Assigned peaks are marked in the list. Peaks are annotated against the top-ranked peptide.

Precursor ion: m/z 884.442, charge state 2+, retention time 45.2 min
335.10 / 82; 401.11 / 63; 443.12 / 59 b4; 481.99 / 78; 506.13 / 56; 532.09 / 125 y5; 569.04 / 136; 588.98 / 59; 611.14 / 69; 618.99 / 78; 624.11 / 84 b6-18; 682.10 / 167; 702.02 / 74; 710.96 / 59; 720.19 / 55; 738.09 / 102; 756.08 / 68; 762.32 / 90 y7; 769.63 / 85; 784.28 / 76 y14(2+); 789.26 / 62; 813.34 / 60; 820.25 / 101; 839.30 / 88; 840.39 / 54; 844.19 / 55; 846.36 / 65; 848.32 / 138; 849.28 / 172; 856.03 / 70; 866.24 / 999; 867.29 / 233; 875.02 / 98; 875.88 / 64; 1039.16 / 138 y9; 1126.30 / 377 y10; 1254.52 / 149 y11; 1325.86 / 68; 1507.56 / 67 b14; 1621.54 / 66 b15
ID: ISLEAQSYNTESAINK, 99%
Mods: none
Chemical formula: C75H122N20O29
Monoisotopic mass: 1766.8687 Da
Explained intensity: 26%
Bonds covered: 9 of 15
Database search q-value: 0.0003
Observed mass: 1766.869 Da
Order taken from the database: I1-S2, L3-E4, Y8-N9, T10-E11, S12-I14

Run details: The digesting enzyme was trypsin. Fragmentation by CID; spectra measured on Orbitrap Fusion Lumos. The fragment scans are low resolution (about ±0.5 m/z).